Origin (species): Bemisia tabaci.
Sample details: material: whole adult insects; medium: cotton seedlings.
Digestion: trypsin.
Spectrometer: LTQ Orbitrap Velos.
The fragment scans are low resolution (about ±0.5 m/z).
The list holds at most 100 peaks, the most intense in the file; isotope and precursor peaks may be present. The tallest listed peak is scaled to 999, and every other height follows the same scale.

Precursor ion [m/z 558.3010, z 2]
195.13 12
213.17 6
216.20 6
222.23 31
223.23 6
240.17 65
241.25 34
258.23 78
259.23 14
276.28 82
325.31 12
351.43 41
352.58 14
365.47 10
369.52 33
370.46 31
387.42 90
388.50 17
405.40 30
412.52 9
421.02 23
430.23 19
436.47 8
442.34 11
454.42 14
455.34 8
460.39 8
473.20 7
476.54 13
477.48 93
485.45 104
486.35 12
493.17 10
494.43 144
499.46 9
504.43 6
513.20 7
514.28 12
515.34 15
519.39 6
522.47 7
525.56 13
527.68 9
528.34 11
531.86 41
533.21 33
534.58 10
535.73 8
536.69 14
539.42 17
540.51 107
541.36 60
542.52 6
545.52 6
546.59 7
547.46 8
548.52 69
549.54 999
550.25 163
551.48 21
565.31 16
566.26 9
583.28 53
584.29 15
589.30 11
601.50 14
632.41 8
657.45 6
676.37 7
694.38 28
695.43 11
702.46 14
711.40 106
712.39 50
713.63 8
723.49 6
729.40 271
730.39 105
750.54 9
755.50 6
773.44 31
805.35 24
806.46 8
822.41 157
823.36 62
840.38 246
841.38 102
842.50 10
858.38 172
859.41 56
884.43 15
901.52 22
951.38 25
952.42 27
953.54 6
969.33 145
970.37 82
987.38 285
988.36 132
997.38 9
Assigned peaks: {"240.17": "b2-18", "276.28": "y2", "387.42": "b3", "388.50": "b3 iso1", "405.40": "y3", "485.45": "b8^2 or y8-18^2", "494.43": "y8^2", "533.21": "y4", "549.54": "prec-18^2", "550.25": "prec-17^2", "583.28": "b5", "584.29": "b5 iso1", "694.38": "b6-17", "695.43": "b6-17 iso1", "711.40": "b6", "729.40": "y6", "730.39": "y6 iso1", "822.41": "b7-18", "840.38": "b7", "841.38": "b7 iso1", "858.38": "y7", "859.41": "y7 iso1", "951.38": "b8-18", "952.42": "b8-17", "953.54": "b8-17 iso1", "969.33": "b8", "970.37": "b8 iso1", "987.38": "y8", "988.36": "y8 iso1"}
Candidate: KEEPVKEEK [99%]
Modifications: none; Elemental formula: C48H82N12O18; Calculated mass: 1114.5870 Da; Precursor mass error: +0.4 ppm; Explained intensity: 73%; Bond coverage: 7 of 8; Protein: 26S proteasome non-ATPase regulatory subunit 7 (BEMITA_LOCUS1076, A0A9P0EW88); Position in protein: 300-308; Species: Bemisia tabaci; Measured neutral mass: 1114.587 Da; Order not fixed by the main ion series: P4-V5